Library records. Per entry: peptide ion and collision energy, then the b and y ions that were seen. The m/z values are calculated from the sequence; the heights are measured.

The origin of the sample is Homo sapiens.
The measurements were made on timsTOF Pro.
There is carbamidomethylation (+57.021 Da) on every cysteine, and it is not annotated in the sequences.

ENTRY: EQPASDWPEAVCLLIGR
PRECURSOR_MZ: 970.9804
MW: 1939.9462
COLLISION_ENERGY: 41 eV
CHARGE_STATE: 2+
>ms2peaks
- (232.14; 343) [y(2)]
- (258.11; 598) [b(2)]
- (345.22; 984) [y(3)]
- (355.16; 387) [b(3)]
- (426.20; 408) [b(4)]
- (458.31; 635) [y(4)]
- (513.23; 503) [b(5)]
- (571.39; 357) [y(5)]
- (628.26; 430) [b(6)]
- (731.42; 379) [y(6)]
- (814.34; 999) [b(7)]
- (830.49; 510) [y(7)]
- (901.53; 649) [y(8)]
- (911.39; 226) [b(8)]
- (1030.57; 663) [y(9)]
- (1111.47; 299) [b(10)]
- (1127.62; 773) [y(10)]
- (1210.54; 146) [b(11)]
- (1313.70; 102) [y(11)]
- (1370.57; 408) [b(12)]
- (1515.76; 95) [y(13)]
- (1586.80; 95) [y(14)]
END

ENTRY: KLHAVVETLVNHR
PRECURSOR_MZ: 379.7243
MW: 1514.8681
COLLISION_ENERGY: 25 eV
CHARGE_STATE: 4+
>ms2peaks
- (312.18; 125) [y(2)]
- (379.25; 329) [b(3)]
- (426.22; 136) [y(3)]
- (450.28; 818) [b(4)]
- (525.29; 874) [y(4)]
- (549.35; 885) [b(5)]
- (638.37; 261) [y(5)]
- (648.42; 999) [b(6)]
- (739.42; 375) [y(6)]
- (868.46; 488) [y(7)]
- (1066.60; 500) [y(9)]
END

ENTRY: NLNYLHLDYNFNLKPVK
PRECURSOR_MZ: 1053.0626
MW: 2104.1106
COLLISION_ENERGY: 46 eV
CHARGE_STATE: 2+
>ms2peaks
- (228.13; 611) [b(2)]
- (342.18; 333) [b(3)]
- (343.23; 763) [y(3)]
- (471.33; 833) [y(4)]
- (505.24; 833) [b(4)]
- (584.41; 930) [y(5)]
- (618.32; 694) [b(5)]
- (755.38; 361) [b(6)]
- (868.47; 513) [b(7)]
- (959.57; 638) [y(8)]
- (1237.66; 541) [y(10)]
- (1350.74; 999) [y(11)]
END

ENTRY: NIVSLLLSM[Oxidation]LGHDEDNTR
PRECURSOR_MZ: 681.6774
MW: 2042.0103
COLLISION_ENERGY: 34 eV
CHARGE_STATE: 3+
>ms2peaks
- (327.20; 599) [b(3)]
- (390.21; 360) [y(3)]
- (472.20; 999) [y(8)²⁺]
- (505.24; 431) [y(4)]
- (527.32; 527) [b(5)]
- (528.74; 328) [y(9)²⁺]
- (602.26; 783) [y(10)²⁺]
- (645.77; 376) [y(11)²⁺]
- (702.31; 679) [y(12)²⁺]
- (749.31; 448) [y(6)]
- (758.86; 576) [y(13)²⁺]
- (858.91; 448) [y(15)²⁺]
- (943.39; 576) [y(8)]
- (964.99; 480) [y(17)²⁺]
- (1290.54; 671) [y(11)]
- (1403.62; 288) [y(12)]
END

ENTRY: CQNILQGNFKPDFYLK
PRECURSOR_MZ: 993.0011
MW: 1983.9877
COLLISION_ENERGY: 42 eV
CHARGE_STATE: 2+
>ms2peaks
- (260.20; 785) [y(2)]
- (289.10; 578) [b(2)]
- (403.14; 478) [b(3)]
- (423.26; 606) [y(3)]
- (516.22; 450) [b(4)]
- (570.33; 143) [y(4)]
- (629.31; 606) [b(5)]
- (757.37; 307) [b(6)]
- (782.41; 999) [y(6)]
- (814.39; 342) [b(7)]
- (910.50; 400) [y(7)]
- (928.43; 171) [b(8)]
- (1075.50; 243) [b(9)]
- (1171.61; 250) [y(9)]
- (1228.64; 428) [y(10)]
- (1356.69; 178) [y(11)]
- (1469.78; 307) [y(12)]
END

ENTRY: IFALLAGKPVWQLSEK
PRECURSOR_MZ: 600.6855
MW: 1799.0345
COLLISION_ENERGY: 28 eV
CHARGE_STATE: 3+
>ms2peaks
- (261.16; 186) [b(2)]
- (332.20; 289) [b(3)]
- (363.19; 183) [y(3)]
- (445.24; 96) [y(7)²⁺]
- (445.28; 183) [b(4)]
- (476.27; 90) [y(4)]
- (493.77; 337) [y(8)²⁺]
- (557.82; 267) [y(9)²⁺]
- (558.36; 141) [b(5)]
- (586.33; 173) [y(10)²⁺]
- (604.33; 161) [y(5)]
- (621.85; 607) [y(11)²⁺]
- (678.39; 218) [y(12)²⁺]
- (734.93; 273) [y(13)²⁺]
- (770.45; 999) [y(14)²⁺]
- (790.41; 196) [y(6)]
- (843.98; 257) [y(15)²⁺]
- (889.48; 77) [y(7)]
- (986.53; 196) [y(8)]
- (1010.64; 77) [b(10)]
- (1114.63; 209) [y(9)]
- (1171.65; 84) [y(10)]
- (1242.68; 119) [y(11)]
END